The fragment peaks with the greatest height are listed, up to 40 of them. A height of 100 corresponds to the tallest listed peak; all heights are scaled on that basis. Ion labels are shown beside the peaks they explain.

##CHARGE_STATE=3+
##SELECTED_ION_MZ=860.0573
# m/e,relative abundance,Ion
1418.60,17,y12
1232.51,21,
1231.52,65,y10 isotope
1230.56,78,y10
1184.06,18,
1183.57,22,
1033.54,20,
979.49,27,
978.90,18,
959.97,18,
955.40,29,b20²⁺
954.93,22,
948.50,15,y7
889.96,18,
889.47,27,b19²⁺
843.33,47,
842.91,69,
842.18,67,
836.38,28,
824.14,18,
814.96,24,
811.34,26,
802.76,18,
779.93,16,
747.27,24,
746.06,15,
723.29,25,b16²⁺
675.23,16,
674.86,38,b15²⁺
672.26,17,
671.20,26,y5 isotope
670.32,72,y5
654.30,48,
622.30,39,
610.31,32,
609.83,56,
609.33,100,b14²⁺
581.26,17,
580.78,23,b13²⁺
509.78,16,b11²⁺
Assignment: YQQATAAAAAAAAGMPGQFMPPM(+15.99)FY, probability 45%; alternatively YQQATAAAAAAAAGMPGQFM(+15.99)PPMFY, probability 10%
Precursor neutral mass: 2577.150 Da

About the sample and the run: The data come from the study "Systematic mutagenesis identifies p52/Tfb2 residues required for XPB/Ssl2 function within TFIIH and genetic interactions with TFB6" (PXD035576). This sample is of Saccharomyces cerevisiae origin. Recorded for this sample: material: Rad3-protein A immunoprecipitate (TFIIH) from whole-cell extract; medium: CSM minus leucine; extract: IgG pull-down, TEV elution, trypsin digest. Enzymatic digestion was performed using trypsin. Spectra from Orbitrap Eclipse. Expect fragment mass errors of up to 0.5 m/z.